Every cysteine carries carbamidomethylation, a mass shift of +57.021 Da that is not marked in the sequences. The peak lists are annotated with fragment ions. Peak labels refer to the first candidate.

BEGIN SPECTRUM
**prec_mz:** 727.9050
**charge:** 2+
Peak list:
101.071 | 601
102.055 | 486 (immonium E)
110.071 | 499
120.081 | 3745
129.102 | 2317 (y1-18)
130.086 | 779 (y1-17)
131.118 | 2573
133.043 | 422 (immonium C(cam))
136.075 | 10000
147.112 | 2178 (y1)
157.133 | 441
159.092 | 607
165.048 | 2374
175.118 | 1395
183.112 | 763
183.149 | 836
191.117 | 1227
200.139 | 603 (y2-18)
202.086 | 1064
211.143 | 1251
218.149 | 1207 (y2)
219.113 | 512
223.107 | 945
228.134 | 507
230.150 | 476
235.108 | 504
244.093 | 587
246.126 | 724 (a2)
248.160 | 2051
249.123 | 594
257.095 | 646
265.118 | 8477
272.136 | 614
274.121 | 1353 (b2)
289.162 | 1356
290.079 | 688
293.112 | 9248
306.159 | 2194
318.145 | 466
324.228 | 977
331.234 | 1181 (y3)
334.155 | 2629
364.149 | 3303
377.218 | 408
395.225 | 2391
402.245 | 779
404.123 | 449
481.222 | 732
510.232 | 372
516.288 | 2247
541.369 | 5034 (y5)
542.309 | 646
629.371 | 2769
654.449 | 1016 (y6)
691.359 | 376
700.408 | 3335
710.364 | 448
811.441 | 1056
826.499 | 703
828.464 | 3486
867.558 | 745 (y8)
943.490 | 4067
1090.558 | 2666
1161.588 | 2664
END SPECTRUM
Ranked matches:
1) LCENANVIPIIAK (prob. 0.90)
Modifications: only the fixed ones; Molecular formula: C64H111N17O19S; Precursor error: -0.6 ppm; Share of listed intensity explained: 16%; Protein match: Cell division control protein 10 (DASC09_023780, A0AAV5QLK1); Protein positions: 176-188

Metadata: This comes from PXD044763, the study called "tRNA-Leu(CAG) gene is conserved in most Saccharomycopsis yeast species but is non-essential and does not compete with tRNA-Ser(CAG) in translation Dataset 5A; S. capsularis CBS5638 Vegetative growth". This sample is of Saccharomycopsis capsularis origin. Conditions of this sample: strain: CBS5638; material: cells; time: 3 days (vegetative growth); medium: YPD agar. Proteolysis was carried out with trypsin. MS instrument: Q Exactive. Note that fragments of known charge are reported as if singly charged.